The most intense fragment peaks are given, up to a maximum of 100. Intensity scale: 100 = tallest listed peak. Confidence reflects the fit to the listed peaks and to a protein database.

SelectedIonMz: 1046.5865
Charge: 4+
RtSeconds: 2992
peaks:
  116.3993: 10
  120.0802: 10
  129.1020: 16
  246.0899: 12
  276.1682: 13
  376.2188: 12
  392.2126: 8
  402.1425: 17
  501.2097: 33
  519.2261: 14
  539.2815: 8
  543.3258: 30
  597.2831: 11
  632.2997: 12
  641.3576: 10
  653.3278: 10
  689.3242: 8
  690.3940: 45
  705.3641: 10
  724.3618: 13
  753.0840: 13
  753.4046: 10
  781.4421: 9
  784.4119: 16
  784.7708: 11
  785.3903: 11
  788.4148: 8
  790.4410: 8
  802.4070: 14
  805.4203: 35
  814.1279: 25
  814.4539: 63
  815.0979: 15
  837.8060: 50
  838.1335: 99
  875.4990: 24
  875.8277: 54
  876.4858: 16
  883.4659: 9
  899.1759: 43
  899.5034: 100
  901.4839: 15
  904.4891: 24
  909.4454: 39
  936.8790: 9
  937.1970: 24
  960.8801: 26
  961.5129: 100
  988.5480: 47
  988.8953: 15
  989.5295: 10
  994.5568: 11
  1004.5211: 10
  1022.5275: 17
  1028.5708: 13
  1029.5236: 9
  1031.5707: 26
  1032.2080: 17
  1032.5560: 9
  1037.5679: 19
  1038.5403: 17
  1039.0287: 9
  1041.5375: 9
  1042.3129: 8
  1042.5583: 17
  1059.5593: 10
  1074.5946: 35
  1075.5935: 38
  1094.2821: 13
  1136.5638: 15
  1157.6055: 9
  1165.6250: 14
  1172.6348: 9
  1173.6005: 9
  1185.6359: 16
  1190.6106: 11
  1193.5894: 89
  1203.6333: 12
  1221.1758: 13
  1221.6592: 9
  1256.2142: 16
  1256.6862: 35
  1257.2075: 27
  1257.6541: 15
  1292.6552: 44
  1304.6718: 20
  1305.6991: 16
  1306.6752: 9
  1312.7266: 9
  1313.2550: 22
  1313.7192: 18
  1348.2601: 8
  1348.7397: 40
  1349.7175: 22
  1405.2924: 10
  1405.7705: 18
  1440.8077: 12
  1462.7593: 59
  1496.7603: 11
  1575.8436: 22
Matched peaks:
276.1682 y2
543.3258 y5
690.3940 y6
805.4203 y7
904.4891 y8
961.5129 y9
1074.5946 y10
1203.6333 y11
1304.6718 y12
641.3576 b12^2
790.4410 b22^3
814.1279 b23^3
1256.2142 b24^2
837.8060 b24^3
1312.7266 b25^2
875.4990 b25^3
1348.2601 b26^2
899.1759 b26^3
936.8790 b27^3
1185.6359 y11-18
899.5034 y18-17^2
539.2815 b5-18
597.2831 b6-17
1042.3129 p-17^4
120.0802 immonium F
838.1335 b24^3+i
875.8277 b25^3+i
1042.5583 p-17^4+i
1075.5935 y10+i
Best candidate: GKEELGRVELGIPGRHNVLNSLAAIALATELGVDFPAVTR - 0.90
Mods: none | Elemental formula: C185H308N54O56 | Calculated monoisotopic mass: 4182.2913 Da | Mass error: +6.1 ppm | Bond coverage: 16 of 39 | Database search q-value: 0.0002 | From protein: Multifunctional fusion protein (murB, B2UPW2) | Location: 269-308 | Taxon: Akkermansia muciniphila | Order not fixed by the main ion series: G1-I12, P13-L22, P36-V38, T39-R40

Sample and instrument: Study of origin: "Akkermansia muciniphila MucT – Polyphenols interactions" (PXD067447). Biological source: Akkermansia muciniphila ATCC BAA-835. Sample details: strain: MucT (ATCC BAA-835); material: cells; medium: basal medium; treatment: vehicle control; time: 21 h. enzyme=trypsin. Instrument: Orbitrap Exploris 480; fragmentation: HCD.